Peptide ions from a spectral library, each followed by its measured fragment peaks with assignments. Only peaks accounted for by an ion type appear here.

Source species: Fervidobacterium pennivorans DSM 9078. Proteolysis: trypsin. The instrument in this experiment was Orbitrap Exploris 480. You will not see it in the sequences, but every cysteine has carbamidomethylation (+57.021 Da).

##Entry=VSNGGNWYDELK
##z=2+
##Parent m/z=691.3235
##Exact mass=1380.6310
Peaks
m/z = 129.1021, RelativeIntensity = 999, assignment = y1-H2O / m/z = 130.0862, RelativeIntensity = 387, assignment = y1-NH3 / m/z = 136.0754, RelativeIntensity = 361, assignment = Y immonium / m/z = 147.1125, RelativeIntensity = 641, assignment = y1 / m/z = 159.1122, RelativeIntensity = 199, assignment = a2 /
m/z = 187.1075, RelativeIntensity = 308, assignment = b2 / m/z = 245.0770, RelativeIntensity = 165, assignment = int DE / m/z = 260.1971, RelativeIntensity = 176, assignment = y2 / m/z = 371.2290, RelativeIntensity = 384, assignment = y3-H2O / m/z = 389.2384, RelativeIntensity = 258, assignment = y3 /
m/z = 504.2673, RelativeIntensity = 179, assignment = y4 / m/z = 667.3277, RelativeIntensity = 263, assignment = y5 / m/z = 853.4086, RelativeIntensity = 208, assignment = y6 / m/z = 1024.4752, RelativeIntensity = 167, assignment = y8 / m/z = 1081.4919, RelativeIntensity = 271, assignment = y9 /
m/z = 1195.5319, RelativeIntensity = 129, assignment = y10 / m/z = 1282.5646, RelativeIntensity = 123, assignment = y11
Match probability: 99%

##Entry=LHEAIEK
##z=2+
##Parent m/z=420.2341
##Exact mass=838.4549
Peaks
m/z = 129.1022, RelativeIntensity = 999, assignment = y1-H2O / m/z = 130.0863, RelativeIntensity = 436, assignment = y1-NH3 / m/z = 147.1127, RelativeIntensity = 600, assignment = y1 / m/z = 201.0866, RelativeIntensity = 78, assignment = int EA / m/z = 223.1548, RelativeIntensity = 167, assignment = a2 /
m/z = 251.1500, RelativeIntensity = 427, assignment = b2 / m/z = 258.1446, RelativeIntensity = 179, assignment = y2-H2O / m/z = 267.1085, RelativeIntensity = 123, assignment = int HE / m/z = 276.1557, RelativeIntensity = 139, assignment = y2 / m/z = 314.1717, RelativeIntensity = 59, assignment = int EAI /
m/z = 338.1445, RelativeIntensity = 83, assignment = int HEA / m/z = 363.6925, RelativeIntensity = 707, assignment = y6^2 / m/z = 380.1927, RelativeIntensity = 115, assignment = b3 / m/z = 451.2299, RelativeIntensity = 234, assignment = b4 / m/z = 460.2781, RelativeIntensity = 82, assignment = y4 /
m/z = 564.3141, RelativeIntensity = 57, assignment = b5 / m/z = 571.3038, RelativeIntensity = 87, assignment = y5-H2O / m/z = 589.3188, RelativeIntensity = 268, assignment = y5 / m/z = 726.3766, RelativeIntensity = 134, assignment = y6
Match probability: 99%

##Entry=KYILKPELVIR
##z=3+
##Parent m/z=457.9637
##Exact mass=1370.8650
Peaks
m/z = 136.0761, RelativeIntensity = 362, assignment = Y immonium / m/z = 175.1195, RelativeIntensity = 194, assignment = y1 / m/z = 363.7305, RelativeIntensity = 210, assignment = y6^2 / m/z = 427.7763, RelativeIntensity = 125, assignment = y7^2 / m/z = 500.3582, RelativeIntensity = 219, assignment = y4 /
m/z = 622.3951, RelativeIntensity = 138, assignment = y10^2 / m/z = 629.3998, RelativeIntensity = 175, assignment = y5 / m/z = 726.4529, RelativeIntensity = 999, assignment = y6 / m/z = 854.5505, RelativeIntensity = 172, assignment = y7 / m/z = 967.6329, RelativeIntensity = 192, assignment = y8
Match probability: 99%

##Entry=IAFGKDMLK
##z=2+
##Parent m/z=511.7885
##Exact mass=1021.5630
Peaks
m/z = 120.0807, RelativeIntensity = 999, assignment = F immonium / m/z = 129.1020, RelativeIntensity = 597, assignment = y1-H2O / m/z = 130.0862, RelativeIntensity = 174, assignment = y1-NH3 / m/z = 147.1127, RelativeIntensity = 221, assignment = y1 / m/z = 157.1334, RelativeIntensity = 234, assignment = a2 /
m/z = 185.1286, RelativeIntensity = 129, assignment = b2 / m/z = 691.3792, RelativeIntensity = 108, assignment = y6 / m/z = 838.4501, RelativeIntensity = 161, assignment = y7 / m/z = 909.4904, RelativeIntensity = 99, assignment = y8
Match probability: 99%